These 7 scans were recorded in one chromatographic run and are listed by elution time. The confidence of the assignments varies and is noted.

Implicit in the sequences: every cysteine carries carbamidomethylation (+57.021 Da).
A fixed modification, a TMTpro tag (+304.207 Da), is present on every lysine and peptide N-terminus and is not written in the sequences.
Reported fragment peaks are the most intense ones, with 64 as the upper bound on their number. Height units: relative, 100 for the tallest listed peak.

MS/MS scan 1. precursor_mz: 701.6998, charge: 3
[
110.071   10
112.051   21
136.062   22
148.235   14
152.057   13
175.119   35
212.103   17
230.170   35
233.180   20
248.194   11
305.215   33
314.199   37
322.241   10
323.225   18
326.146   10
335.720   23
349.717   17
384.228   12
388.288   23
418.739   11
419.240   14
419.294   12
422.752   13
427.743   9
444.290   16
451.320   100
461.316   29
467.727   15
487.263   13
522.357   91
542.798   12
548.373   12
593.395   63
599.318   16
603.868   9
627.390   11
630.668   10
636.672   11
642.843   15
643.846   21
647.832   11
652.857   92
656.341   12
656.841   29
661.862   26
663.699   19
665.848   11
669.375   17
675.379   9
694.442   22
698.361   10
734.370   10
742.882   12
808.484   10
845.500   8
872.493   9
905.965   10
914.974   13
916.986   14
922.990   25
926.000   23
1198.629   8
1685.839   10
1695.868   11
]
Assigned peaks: 451.32 y1+ +K; 522.36 y2+ +A; 593.40 y3+ +A; 694.44 y4+ +T; 808.48 y5+ +N; 461.32 b1+ +R; 627.39 b3-H3PO4+; 314.20 b3-H3PO4++; 349.72 b4-H3PO4++; 872.49 b6-H3PO4+; 599.32 b9-H3PO4++; 656.34 b10-H3PO4++; 326.15 PNN internal; 305.22 cleaved tag
Sequence: RPS(ph)ASSPNNNTAAK [0.98]
Chemical formula: C72[13C]14H146N23[15N]4O31P
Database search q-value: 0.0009

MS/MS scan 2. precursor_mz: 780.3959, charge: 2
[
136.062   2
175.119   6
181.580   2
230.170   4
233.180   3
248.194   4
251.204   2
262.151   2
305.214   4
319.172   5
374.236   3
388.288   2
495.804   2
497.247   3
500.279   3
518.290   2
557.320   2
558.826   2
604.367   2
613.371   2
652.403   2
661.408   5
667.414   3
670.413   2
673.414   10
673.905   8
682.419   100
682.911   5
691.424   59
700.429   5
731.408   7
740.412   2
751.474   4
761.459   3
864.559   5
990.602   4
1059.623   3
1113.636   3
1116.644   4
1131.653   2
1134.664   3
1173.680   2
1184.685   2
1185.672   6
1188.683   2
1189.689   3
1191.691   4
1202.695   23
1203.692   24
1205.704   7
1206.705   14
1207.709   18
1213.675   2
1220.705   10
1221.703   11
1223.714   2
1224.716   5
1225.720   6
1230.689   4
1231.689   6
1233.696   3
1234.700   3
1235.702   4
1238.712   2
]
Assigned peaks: 175.12 y1+ +R; 262.15 y2+ +S; 319.17 y3+ +G; 751.47 y4+ +K; 864.56 y5+ +I; 990.60 y7-H3PO4+; 495.80 y7-H3PO4++; 731.41 p-H3PO4++; 305.21 cleaved tag
Sequence: S(ph)GS(ph)IKGSR [0.90]
Chemical formula: C47[13C]14H110N14[15N]4O24P2
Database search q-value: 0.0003

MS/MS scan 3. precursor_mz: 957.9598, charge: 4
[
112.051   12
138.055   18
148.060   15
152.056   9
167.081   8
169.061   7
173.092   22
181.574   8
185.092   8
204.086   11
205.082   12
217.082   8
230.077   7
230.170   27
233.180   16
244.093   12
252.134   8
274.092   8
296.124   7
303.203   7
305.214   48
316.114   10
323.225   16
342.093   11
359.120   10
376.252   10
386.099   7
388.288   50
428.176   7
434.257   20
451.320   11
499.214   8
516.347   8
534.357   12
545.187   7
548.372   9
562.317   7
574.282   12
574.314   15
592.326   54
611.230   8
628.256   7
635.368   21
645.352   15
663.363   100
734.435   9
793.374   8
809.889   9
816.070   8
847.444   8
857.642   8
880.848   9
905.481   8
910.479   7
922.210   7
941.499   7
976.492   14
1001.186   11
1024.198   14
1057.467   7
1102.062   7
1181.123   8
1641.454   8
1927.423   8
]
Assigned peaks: 148.06 y1+ +E; 205.08 y2+ +G; 434.26 b1+ +E; 592.33 b3+ +GT; 663.36 b4+ +A; 847.44 b6+ +PS; 976.49 b7+ +E; 905.48 b12++; 316.11 y3-H2O+; 545.19 y5-H2O+; 574.31 b3-H2O+; 645.35 b4-H2O+; 635.37 a4+; 359.12 DNE internal; 428.18 PSEN internal; 734.44 ETKA internal; 305.21 cleaved tag
Sequence: EGTAPSENGETKAEEAQKTES(ph)VDNEGE [0.50]; EGTAPSENGETKAEEAQKT(ph)ESVDNEGE [0.35]; EGTAPSENGET(ph)KAEEAQKTESVDNEGE [0.05]
The peaks do not settle the modification site.

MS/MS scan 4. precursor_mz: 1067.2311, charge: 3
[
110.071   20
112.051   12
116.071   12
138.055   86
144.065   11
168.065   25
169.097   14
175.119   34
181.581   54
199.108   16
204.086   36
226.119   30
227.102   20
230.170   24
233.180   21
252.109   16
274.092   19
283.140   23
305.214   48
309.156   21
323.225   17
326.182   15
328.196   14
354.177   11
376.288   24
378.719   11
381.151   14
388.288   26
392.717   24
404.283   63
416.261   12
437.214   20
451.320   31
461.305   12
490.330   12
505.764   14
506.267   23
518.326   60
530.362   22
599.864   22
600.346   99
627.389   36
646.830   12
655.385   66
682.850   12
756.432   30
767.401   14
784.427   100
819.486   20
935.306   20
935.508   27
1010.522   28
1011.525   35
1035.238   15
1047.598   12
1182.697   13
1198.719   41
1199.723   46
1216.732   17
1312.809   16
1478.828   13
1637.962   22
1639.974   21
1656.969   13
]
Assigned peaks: 175.12 y1+ +R; 416.26 y3+ +QL; 600.35 y5+ +PS; 404.28 b1+ +V; 518.33 b2+ +N; 655.39 b3+ +H; 328.20 b3++; 784.43 b4+ +E; 392.72 b4++; 1010.52 b6+ +PE; 505.76 b6++; 646.83 b10++; 1198.72 y8-H3PO4+; 599.86 y8-H3PO4++; 1637.96 y13-H3PO4+; 819.49 y13-H3PO4++; 767.40 b4-NH3+; 376.29 a1+; 490.33 a2+; 627.39 a3+; 756.43 a4+; 169.10 PA internal; 199.11 TP internal; 226.12 PAG internal; 227.10 EP internal; 252.11 NH internal; 283.14 PAGG internal; 354.18 PAGGA internal; 381.15 NHE internal; 530.36 PK internal; 110.07 immonium H; 305.21 cleaved tag; 1199.72 y8-H3PO4+ 13C
Sequence: VNHEPEPAGGATPGATLPKS(ph)PSQLR [0.98]
Chemical formula: C124[13C]14H226N35[15N]4O45P

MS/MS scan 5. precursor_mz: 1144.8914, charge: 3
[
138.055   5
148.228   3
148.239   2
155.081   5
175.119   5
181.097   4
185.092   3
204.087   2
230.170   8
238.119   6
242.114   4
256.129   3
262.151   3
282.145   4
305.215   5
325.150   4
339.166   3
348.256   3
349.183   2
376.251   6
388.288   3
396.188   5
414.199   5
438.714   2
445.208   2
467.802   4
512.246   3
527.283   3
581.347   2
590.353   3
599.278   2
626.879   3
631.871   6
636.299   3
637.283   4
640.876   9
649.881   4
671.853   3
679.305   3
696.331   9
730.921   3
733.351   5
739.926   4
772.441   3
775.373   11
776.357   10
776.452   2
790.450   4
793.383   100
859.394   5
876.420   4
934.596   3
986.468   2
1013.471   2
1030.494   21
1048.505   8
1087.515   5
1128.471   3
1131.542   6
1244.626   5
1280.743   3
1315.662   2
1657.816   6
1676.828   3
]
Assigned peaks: 175.12 y1+ +R; 262.15 y2+ +S; 349.18 y3+ +S; 512.25 y4+ +Y; 599.28 y5+ +S; 696.33 y6+ +P; 793.38 y7+ +P; 1128.47 y10+ +PGT(ph); 376.25 b1+ +A; 679.31 y6-NH3+; 775.37 y7-H2O+; 776.36 y7-NH3+; 876.42 y8-H3PO4+; 438.71 y8-H3PO4++; 1030.49 y10-H3PO4+; 1131.54 y11-H3PO4+; 1244.63 y12-H3PO4+; 1315.66 y13-H3PO4+; 1657.82 y17-H3PO4+; 934.60 b4-H3PO4+; 467.80 b4-H3PO4++; 590.35 b7-H3PO4++; 1280.74 b8-H3PO4+; 640.88 b8-H3PO4++; 739.93 b10-H3PO4++; 790.45 b11-H3PO4++; 348.26 a1+; 155.08 PG internal; 185.09 PS internal; 238.12 TPG-H2O internal; 242.11 PGS internal; 256.13 TPG internal; 282.15 PPS internal; 414.20 PGSTA internal; 445.21 PPSY internal; 527.28 PGSTAI internal; 305.22 cleaved tag
Sequence: AGKS(ph)GTSTPTTPGSTAITPGT(ph)PPSYSSR [0.90]
Chemical formula: C128[13C]14H234N34[15N]4O55P2

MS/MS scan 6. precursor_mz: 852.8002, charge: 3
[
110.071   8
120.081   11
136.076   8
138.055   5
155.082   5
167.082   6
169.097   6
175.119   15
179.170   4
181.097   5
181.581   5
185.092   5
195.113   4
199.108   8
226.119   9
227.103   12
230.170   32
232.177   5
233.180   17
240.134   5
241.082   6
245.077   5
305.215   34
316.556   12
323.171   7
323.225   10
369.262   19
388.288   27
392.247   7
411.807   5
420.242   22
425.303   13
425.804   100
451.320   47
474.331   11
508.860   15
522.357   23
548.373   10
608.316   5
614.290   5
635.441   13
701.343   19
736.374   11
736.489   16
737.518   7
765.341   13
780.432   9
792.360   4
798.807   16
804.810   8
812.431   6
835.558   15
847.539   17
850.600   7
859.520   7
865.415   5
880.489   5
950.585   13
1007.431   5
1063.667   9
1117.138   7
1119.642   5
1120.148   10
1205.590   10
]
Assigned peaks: 451.32 y1+ +K; 522.36 y2+ +A; 635.44 y3+ +L; 736.49 y4+ +T; 835.56 y5+ +V; 950.59 y6+ +D; 1063.67 y7+ +L; 847.54 y10++ +PTK; 420.24 b1+ +D; 765.34 b4-H3PO4+; 812.43 b9-H3PO4++; 392.25 a1+; 859.52 PTKLD internal; 305.22 cleaved tag
Sequence: DM(ox)ES(ph)PTKLDVTLAK [0.99]
Chemical formula: C90[13C]21H190N19[15N]6O37PS
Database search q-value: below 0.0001

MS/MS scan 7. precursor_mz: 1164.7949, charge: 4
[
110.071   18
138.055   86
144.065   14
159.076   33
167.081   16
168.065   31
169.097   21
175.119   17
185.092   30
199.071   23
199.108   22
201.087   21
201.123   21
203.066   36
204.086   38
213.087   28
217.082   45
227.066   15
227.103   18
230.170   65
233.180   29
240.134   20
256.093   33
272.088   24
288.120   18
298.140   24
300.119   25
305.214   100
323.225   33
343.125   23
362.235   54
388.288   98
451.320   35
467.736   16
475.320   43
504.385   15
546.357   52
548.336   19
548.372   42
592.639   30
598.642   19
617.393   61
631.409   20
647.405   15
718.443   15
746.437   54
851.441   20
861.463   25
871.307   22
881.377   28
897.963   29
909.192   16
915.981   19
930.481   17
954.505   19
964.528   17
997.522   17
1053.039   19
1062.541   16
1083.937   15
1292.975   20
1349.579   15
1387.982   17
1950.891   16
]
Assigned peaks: 362.24 b1+ +G; 475.32 b2+ +L; 546.36 b3+ +A; 617.39 b4+ +A; 746.44 b5+ +E; 861.46 b6+ +D; 1062.54 b9+ +SGG; 159.08 y2-H2O+; 930.48 b7-H2O+; 997.52 b15-H3PO4++; 718.44 a5+; 305.21 cleaved tag
Sequence: GLAAEDSGGDS(ph)KDLSEVSETTESTDVKDSSEASDSAS [0.15]; GLAAEDSGGDSKDLS(ph)EVSETTESTDVKDSSEASDSAS [0.10]; GLAAEDS(ph)GGDSKDLSEVSETTESTDVKDSSEASDSAS [0.10]
The peaks do not settle the modification site.

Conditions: Biological source: Homo sapiens. Sample details: material: cortical organoids. The digestion used trypsin. Precursors were fragmented using HCD; instrument: Orbitrap Fusion Lumos.